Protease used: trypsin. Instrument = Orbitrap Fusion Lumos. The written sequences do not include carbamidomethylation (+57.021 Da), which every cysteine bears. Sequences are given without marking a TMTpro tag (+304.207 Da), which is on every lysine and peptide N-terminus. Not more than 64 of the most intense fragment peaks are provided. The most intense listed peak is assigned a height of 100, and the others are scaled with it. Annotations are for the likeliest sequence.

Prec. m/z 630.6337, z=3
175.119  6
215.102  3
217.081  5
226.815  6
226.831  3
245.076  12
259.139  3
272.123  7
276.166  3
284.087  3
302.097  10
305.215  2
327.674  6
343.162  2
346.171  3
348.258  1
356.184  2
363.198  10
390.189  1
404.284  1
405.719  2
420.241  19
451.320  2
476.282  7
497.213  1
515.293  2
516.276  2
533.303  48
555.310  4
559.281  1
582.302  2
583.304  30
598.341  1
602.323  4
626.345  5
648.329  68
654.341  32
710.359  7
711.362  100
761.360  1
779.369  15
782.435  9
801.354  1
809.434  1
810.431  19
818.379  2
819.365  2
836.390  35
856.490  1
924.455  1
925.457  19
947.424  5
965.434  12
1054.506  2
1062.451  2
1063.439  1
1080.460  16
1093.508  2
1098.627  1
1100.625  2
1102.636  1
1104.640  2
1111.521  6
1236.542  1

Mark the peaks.
y1 +R (175.119), y2 +T (276.166), y3 +S (363.198), y4 +L (476.282), y5 +G (533.303), y6 +N[Deamidated] (648.329), y7 +M (779.369), y7++ (390.189), y8 +G (836.390), y9 +E (965.434), y10 +D (1080.460), y12 +GV (1236.542), b1 +D (420.241), b2 +Y (583.304), b3 +A (654.341), b4 +G (711.362), b5 +V (810.431), b6 +D (925.457), b7 +E (1054.506), b8 +G (1111.521), y2-NH3 (259.139), y3-NH3 (346.171), y5-H2O (515.293), y5-NH3 (516.276), y7-H2O (761.360), y8-H2O (818.379), y8-NH3 (819.365), y9-H2O (947.424), y10-H2O (1062.451), y10-NH3 (1063.439), b8-H2O (1093.508), a2 (555.310), a3 (626.345), a5 (782.435), int VD (215.102), int DE-CO (217.081), int DE (245.076), int GVD (272.123), int DEG-H2O (284.087), int DEG (302.097), int AGVD (343.162), whole tag (305.215)

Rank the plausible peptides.
DYAGVDEGMN[Deamidated]GLSTR (99%)

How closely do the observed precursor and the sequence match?
Computed m/z 630.6339, giving -0.3 ppm error.

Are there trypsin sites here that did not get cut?
Zero missed sites.

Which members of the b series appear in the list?
b1, b2, b3, b4, b5, b6, b7 and b8.